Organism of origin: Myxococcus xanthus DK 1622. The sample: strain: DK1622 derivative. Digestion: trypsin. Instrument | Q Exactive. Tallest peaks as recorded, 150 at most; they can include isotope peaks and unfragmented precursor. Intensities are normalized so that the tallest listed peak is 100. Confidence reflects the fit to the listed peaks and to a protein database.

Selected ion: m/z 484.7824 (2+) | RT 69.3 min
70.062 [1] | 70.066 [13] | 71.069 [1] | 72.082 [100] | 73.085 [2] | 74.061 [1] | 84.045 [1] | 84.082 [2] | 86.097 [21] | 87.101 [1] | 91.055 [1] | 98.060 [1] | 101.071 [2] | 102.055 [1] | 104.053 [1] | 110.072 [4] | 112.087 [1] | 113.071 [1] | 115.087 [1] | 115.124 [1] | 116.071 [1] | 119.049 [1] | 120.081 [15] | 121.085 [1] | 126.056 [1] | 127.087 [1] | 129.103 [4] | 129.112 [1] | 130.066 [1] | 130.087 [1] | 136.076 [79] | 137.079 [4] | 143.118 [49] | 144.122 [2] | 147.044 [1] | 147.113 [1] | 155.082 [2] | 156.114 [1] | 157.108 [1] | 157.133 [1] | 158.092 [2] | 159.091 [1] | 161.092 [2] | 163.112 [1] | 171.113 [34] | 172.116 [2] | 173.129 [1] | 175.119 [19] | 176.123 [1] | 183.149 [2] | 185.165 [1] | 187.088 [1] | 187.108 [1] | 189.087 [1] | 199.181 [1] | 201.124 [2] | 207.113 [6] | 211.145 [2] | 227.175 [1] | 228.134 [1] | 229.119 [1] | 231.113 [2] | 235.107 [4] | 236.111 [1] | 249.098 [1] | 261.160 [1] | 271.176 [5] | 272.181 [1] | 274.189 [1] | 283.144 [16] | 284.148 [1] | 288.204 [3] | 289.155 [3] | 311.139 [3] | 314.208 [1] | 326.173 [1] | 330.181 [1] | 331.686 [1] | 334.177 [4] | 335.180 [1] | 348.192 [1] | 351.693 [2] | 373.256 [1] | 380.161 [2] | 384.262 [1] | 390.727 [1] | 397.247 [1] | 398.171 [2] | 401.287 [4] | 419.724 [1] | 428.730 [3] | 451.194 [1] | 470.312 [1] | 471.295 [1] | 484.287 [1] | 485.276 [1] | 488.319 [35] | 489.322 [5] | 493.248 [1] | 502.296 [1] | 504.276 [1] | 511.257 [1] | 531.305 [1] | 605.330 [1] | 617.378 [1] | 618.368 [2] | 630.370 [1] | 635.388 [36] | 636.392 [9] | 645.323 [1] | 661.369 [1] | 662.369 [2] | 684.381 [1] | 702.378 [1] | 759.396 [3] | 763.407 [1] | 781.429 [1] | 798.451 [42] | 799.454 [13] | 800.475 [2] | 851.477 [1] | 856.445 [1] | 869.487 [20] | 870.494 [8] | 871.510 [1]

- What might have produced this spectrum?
  1. VAYFSILR (prob. 0.99)

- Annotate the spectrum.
  72.082: immonium V
73.085: immonium V 13C
86.097: immonium L/I
87.101: immonium L/I 13C
112.087: immonium R-NH3
120.081: immonium F
121.085: immonium F 13C
129.112: immonium R
136.076: immonium Y
137.079: immonium Y 13C
143.118: a2
144.122: a2 13C
157.108: y1-H2O
158.092: y1-NH3
171.113: b2
172.116: b2 13C
173.129: internal SI-CO
175.119: y1
176.123: y1 13C
199.181: internal IL-CO
201.124: internal SI
207.113: internal AY-CO
227.175: internal IL
235.107: internal AY
236.111: internal AY 13C
271.176: y2-NH3
272.181: y2-NH3 13C
283.144: internal YF-CO
284.148: internal YF-CO 13C
288.204: y2
311.139: internal YF
314.208: internal SIL
330.181: internal FSI-H2O
334.177: b3
335.180: b3 13C
348.192: internal FSI
380.161: internal YFS-H2O
384.262: y3-NH3
390.727: y6-H2O^2+
398.171: internal YFS
401.287: y3
470.312: y4-H2O
471.295: y4-NH3
488.319: y4
489.322: y4 13C
511.257: internal YFSI
617.378: y5-H2O
635.388: y5
636.392: y5 13C
781.429: y6-NH3
798.451: y6
799.454: y6 13C
851.477: y7-H2O
869.487: y7
870.494: y7 13C

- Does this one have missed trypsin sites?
  No missed sites.